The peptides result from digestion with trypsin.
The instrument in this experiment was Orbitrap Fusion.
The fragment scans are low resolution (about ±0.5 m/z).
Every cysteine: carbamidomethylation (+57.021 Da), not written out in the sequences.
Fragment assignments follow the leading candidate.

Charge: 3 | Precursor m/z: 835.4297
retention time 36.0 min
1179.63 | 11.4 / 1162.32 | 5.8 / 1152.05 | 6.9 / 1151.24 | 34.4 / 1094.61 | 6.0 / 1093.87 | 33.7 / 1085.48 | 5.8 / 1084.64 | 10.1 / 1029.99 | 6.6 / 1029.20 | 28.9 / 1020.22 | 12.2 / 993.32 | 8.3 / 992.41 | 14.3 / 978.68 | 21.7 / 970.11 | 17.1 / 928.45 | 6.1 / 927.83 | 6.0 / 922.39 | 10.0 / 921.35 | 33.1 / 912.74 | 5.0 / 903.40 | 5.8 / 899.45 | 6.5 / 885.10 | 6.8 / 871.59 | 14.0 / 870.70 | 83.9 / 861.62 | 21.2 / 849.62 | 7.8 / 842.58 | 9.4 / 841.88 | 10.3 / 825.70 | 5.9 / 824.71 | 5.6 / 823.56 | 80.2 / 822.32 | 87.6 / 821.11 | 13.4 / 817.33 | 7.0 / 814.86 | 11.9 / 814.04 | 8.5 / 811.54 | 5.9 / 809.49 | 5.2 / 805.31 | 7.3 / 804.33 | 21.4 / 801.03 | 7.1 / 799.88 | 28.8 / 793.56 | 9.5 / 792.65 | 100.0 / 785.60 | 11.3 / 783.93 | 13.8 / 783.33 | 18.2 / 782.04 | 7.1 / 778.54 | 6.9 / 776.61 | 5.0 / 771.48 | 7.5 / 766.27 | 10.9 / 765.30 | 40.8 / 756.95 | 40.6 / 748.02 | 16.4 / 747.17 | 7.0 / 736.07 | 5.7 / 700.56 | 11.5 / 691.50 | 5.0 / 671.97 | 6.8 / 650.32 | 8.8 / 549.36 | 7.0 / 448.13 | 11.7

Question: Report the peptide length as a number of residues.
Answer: 25 residues in total.

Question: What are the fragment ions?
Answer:
448.13  y4
549.36  y5
650.32  y6
671.97  b13^2
700.56  b14^2
748.02  b15-H2O^2
756.95  b15^2
765.30  y7
766.27  y7 isotope
783.93  b16-NH3^2 or b16-H2O^2
792.65  b16^2
804.33  y8-H2O
822.32  y8
841.88  b17^2
861.62  b18-H2O^2
870.70  b18^2
903.40  y9-H2O
921.35  y9
922.39  y9 isotope
978.68  b20^2
992.41  y10
993.32  y10 isotope
1020.22  b21-H2O^2
1029.20  b21^2
1084.64  b22-H2O^2
1093.87  b22^2
1151.24  b23^2
1179.63  b24^2

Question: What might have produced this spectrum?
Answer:
1) GSQAILDKVTDTLGLAVGDTTEDGK | 99%

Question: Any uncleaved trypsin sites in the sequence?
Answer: 1 (after K8).